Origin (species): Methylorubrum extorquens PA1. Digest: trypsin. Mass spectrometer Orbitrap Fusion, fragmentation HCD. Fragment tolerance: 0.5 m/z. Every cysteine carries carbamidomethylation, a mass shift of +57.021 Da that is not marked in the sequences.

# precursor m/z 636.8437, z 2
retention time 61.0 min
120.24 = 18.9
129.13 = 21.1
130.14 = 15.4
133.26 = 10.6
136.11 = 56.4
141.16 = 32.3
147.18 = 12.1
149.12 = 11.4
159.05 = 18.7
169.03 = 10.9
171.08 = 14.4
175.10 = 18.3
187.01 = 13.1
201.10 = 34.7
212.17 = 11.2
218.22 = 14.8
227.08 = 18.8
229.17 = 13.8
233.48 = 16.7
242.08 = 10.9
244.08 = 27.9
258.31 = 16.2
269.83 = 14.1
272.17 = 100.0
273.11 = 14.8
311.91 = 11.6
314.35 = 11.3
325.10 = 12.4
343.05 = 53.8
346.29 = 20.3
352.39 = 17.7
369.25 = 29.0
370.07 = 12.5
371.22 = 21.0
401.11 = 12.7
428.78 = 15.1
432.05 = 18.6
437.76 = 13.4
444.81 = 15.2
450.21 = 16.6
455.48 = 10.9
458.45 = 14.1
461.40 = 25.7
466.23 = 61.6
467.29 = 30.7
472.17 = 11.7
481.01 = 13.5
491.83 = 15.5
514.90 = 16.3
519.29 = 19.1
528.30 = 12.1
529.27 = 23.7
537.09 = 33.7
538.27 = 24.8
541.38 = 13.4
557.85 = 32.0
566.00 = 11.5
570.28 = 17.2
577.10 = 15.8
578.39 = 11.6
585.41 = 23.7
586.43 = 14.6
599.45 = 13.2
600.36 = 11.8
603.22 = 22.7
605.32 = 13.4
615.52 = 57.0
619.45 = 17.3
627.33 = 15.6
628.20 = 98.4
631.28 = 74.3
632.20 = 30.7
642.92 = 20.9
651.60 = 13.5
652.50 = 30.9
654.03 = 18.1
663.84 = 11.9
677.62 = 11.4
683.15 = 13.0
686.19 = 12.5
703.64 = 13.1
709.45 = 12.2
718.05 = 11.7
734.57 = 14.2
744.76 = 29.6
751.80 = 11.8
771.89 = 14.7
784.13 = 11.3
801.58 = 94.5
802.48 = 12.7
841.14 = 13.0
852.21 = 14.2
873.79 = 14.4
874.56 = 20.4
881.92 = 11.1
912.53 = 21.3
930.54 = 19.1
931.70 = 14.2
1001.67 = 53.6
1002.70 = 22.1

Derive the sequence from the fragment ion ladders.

The precursor has m/z 636.8437 and charge 2+, which gives a neutral mass of 1271.673 Da.

Reading from the C-terminal end, the y series starts at water plus a proton (19.018):
y1 147.18: +128.16 = K/Q
y2 218.22: +71.04 = A
y3 346.29: +128.07 = K/Q
y4 461.40: +115.11 = D
y6 631.28: +169.88 = a gap that could be A + V, or G + L/I
y8 801.58: +170.30 = a gap that could be A + V, or G + L/I
y9 930.54: +128.96 = E
y10 1001.67: +71.13 = A
Delta (MH+ - last y): 271.01 = a gap that could be D + R

Reading from the N-terminal end, the b series starts at a proton (1.007):
b ion 159.05: +158.04 = a gap that could be A + S, or G + T
b ion 272.17: +113.12 = L/I
b ion 343.05: +70.88 = A
b ion 472.17: +129.12 = E
b ion 529.27: +57.10 = G

Across the two ladders, b 529.27 to the complement of y 631.28: 113.14 = L/I

These singly charged ions give only part of the sequence: [158.04]LAEGL[169.88]D(K/Q)A(K/Q). Any L could be I.

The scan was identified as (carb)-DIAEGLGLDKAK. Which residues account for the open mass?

Gap 158.04 -> (carb)-D (158.033)
Gap 169.88 -> GL (170.106)
The peptide's calculated mass is 1271.672 Da.

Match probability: 0.90
Annotated peaks: 129.13 is y1-H2O, 147.18 is y1, 159.05 is b1, 218.22 is y2, 244.08 is a2, 272.17 is b2, 343.05 is b3, 346.29 is y3, 461.40 is y4, 466.23 is y9++, 472.17 is b4, 529.27 is b5, 557.85 is y11++, 628.20 is precursor-H2O++, 631.28 is y6, 632.20 is y6 isotope, 801.58 is y8, 802.48 is y8 isotope, 930.54 is y9, 931.70 is y9 isotope, 1001.67 is y10, 1002.70 is y10 isotope